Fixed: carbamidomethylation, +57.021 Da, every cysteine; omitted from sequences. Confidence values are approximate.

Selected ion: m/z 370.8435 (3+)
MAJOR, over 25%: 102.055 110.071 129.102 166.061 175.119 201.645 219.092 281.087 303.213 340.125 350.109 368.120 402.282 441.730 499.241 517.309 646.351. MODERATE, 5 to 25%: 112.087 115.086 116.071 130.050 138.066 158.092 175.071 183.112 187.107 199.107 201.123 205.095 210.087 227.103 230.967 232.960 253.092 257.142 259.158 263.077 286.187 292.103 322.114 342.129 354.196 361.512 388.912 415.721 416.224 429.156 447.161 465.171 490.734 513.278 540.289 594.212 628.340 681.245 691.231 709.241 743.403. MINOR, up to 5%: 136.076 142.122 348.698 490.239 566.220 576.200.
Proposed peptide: [Formyl]-HDSPEDVKR
Probability: 0.90
PTMs: formylation on the N-terminus
Calculated mass: 1109.5102 Da
Precursor error: -1.3 ppm
Matched intensity: 72%
Cleavages seen: 8 of 8
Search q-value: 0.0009
Protein's organism: Homo sapiens
Precursor neutral mass: 1109.509 Da
Fragment ions:
102.055 E immonium
110.071 H immonium
112.087 R-NH3 immonium
138.066 a1
158.092 y1-NH3
166.061 b1
175.119 y1
199.107 int. PE-CO
201.645 y3^2+
227.103 int. PE
253.092 a2
259.158 y4^2+
263.077 b2-H2O
281.087 b2
286.187 y2-NH3
303.213 y2
340.125 a3
342.129 int. PED
350.109 b3-H2O
368.120 b3
402.282 y3
415.721 y7^2+
447.161 b4-H2O
465.171 b4
517.309 y4
566.220 a5
576.200 b5-H2O
594.212 b5
628.340 y5-H2O
646.351 y5
681.245 a6
691.231 b6-H2O
709.241 b6
743.403 y6

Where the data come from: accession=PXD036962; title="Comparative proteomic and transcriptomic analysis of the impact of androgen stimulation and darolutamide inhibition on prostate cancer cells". Sample: Homo sapiens. Recorded for this sample: strain: VCaP; material: prostate cancer cell line. The peptides come from proteins digested with trypsin. For these measurements the instrument was Q Exactive Plus and fragmentation was done by HCD.